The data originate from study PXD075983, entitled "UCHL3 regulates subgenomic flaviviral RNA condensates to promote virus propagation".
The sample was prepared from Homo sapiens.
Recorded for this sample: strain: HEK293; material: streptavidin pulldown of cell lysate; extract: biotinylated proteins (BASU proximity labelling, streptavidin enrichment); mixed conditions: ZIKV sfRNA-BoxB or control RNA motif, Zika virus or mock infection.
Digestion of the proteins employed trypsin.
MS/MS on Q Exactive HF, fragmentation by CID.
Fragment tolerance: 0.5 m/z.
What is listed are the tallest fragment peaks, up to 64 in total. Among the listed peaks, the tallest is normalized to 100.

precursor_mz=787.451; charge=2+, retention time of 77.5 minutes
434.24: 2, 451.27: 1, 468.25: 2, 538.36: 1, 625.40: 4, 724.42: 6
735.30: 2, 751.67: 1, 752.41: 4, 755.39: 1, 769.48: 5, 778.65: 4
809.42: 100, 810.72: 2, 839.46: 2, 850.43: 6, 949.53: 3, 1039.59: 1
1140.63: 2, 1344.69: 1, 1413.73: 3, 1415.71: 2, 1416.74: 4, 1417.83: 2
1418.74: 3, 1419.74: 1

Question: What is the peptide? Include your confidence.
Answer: (+304.21)-ETSLDVSSK(+304.21) (confident, 99%)

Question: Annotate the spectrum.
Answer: y4 at 724.42, b5 at 850.43, prec-H2O++ at 778.65, y3 at 625.40, b6 at 949.53, y1 at 451.27, y2 at 538.36

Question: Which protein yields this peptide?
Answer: Microtubule-associated protein 1A (MAP1A, P78559), residues 1207 to 1215.

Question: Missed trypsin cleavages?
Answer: There are none.